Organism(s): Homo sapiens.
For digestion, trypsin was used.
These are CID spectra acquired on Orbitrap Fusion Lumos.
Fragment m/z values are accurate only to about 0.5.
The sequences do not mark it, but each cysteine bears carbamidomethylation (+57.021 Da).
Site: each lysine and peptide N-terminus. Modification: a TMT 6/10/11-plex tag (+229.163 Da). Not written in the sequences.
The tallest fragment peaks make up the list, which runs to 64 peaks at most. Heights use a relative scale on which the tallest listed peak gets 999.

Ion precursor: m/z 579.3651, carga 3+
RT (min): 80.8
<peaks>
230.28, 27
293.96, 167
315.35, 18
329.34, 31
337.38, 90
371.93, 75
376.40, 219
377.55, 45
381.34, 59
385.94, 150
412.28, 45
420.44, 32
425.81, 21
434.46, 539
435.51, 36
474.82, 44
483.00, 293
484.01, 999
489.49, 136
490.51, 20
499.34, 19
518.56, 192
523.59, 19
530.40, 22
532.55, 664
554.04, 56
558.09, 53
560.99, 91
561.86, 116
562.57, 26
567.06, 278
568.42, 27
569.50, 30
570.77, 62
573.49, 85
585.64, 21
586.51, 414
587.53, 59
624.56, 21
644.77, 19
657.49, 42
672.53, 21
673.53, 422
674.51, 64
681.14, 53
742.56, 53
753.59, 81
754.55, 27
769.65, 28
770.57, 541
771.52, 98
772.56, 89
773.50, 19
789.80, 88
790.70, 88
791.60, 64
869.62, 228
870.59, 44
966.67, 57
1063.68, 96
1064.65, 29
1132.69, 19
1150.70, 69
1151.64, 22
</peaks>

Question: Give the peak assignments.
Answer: 376.40 y1 +K, 489.49 y2 +L, 586.51 y3 +P, 673.53 y4 +S, 337.38 y4^2+, 772.56 y5 +V, 869.62 y6 +P, 966.67 y7 +P, 484.01 y7^2+, 657.49 b4, 329.34 b4^2+, 770.57 b5 +L, 385.94 b5^2+, 434.46 b6^2+ +P, 483.00 b7^2+ +P, 1063.68 b8 +V, 532.55 b8^2+, 624.56 b10^2+ +SP, 681.14 b11^2+ +L, 753.59 b5-NH3, 742.56 a5, 293.96 b3^2+ or y3^2+, 567.06 b9-H2O^2+ or y9-H2O^2+, 573.49 precursor-H2O^3+, 377.55 y1 isotope, 490.51 y2 isotope, 587.53 y3 isotope, 674.51 y4 isotope, 771.52 b5 isotope, 773.50 y5 isotope, 870.59 y6 isotope, 1064.65 b8 isotope

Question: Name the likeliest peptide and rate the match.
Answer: REAALPPVSPLK
Certainty: secure